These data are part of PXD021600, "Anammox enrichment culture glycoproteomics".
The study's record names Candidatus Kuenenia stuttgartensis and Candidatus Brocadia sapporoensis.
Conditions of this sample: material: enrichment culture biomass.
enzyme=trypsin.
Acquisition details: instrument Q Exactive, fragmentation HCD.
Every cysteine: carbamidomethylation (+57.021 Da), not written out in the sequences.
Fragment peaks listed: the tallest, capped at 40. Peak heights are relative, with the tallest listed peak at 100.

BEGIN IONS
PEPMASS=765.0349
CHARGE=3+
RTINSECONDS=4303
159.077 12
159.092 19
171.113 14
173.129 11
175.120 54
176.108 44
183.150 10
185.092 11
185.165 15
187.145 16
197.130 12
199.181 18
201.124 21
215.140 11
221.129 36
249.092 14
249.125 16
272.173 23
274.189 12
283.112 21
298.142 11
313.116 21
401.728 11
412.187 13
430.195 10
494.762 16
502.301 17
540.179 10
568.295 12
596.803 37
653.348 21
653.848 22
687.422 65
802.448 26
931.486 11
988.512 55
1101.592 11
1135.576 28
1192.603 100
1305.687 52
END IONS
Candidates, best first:
1) FTM(ox)YNDTVIGFGEDGKEVVR 99%
Mods: oxidation on M3
Formula: C101H153N25O34S
Theoretical neutral mass: 2292.0732 Da
Error: +4.2 ppm
Bond coverage: 11 of 19
Protein match: Nitrite oxidoreductase subunit B (narH, Q1PZD5)
Order taken from the database: F1-T2, M3-V8, G15-K16, E17-V18
Fragment ions: 171.11: internal-IG; 173.13: internal-TV-CO; 175.12: y1; 201.12: internal-TV; 221.13: a2; 249.09: internal-TM(ox); 249.13: b2; 274.19: y2; 401.73: y7 2+; 430.20: internal-NDTV; 494.76: y9 2+; 502.30: y4; 540.18: internal-M(ox)YND; 568.30: y10 2+; 596.80: y11 2+; 653.35: y12 2+; 653.85: y12 2+ M+1; 687.42: y6; 802.45: y7; 931.49: y8; 988.51: y9; 1135.58: y10; 1192.60: y11; 1305.69: y12